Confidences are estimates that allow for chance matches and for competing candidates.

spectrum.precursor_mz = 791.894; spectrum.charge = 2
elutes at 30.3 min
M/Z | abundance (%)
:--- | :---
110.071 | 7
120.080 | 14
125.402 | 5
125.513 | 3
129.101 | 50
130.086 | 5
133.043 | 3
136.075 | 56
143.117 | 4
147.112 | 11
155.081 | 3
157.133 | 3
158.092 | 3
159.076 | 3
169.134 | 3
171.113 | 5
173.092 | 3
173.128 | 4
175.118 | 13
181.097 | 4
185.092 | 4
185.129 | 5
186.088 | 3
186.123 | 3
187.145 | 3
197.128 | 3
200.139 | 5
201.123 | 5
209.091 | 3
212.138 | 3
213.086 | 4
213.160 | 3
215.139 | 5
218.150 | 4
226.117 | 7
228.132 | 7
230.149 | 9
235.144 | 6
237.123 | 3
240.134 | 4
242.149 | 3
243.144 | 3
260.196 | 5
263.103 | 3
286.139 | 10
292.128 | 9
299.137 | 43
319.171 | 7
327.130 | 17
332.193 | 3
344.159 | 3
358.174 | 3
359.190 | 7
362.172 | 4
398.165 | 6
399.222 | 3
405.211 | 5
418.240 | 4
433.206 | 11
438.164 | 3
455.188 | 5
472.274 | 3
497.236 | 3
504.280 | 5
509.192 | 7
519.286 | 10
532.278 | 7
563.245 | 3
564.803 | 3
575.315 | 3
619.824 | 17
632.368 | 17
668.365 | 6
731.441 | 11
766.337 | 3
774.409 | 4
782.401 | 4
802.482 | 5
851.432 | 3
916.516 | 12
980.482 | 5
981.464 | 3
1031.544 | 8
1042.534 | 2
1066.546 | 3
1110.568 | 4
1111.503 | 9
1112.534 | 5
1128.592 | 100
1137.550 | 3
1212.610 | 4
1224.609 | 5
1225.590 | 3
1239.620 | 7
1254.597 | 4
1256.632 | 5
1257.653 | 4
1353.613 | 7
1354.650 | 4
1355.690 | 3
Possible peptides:
- YYQPDNAVLTVSGR (0.99)
Chemical formula: C70H107N19O23
Calculated mass: 1581.7787 Da
Matched intensity: 54%
Bond coverage: 11 of 13
Residues the ladder does not order: S12-G13
Ion assignments: 136.075 (imm Y), 143.117 (int. AV-CO), 158.092 (y1-NH3), 171.113 (int. AV), 173.128 (int. TV-CO), 175.118 (y1), 185.092 (int. PD-CO), 186.088 (int. NA), 187.145 (int. LT-CO), 197.128 (int. LT-H2O), 201.123 (int. TV), 213.086 (int. PD), 213.160 (int. VL), 215.139 (int. LT), 226.117 (int. QP), 292.128 (int. YQ), 299.137 (a2), 319.171 (y3), 327.130 (b2), 398.165 (int. PDNA), 418.240 (y4), 438.164 (b3-NH3), 455.188 (b3), 497.236 (int. PDNAV), 519.286 (y5), 564.803 (y11²⁺), 619.824 (y12-H2O²⁺), 632.368 (y6), 731.441 (y7), 802.482 (y8), 916.516 (y9), 1031.544 (y10), 1128.592 (y11), 1239.620 (y12-NH3)

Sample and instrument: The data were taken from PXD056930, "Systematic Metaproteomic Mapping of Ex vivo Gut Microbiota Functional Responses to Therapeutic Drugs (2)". Recorded for this sample: organism: human gut metagenome; material: feces (ex vivo cultured gut microbiota). Enzyme used for proteolysis: trypsin. Mass spectrometer: Orbitrap Exploris 480. Fragmentation method: HCD.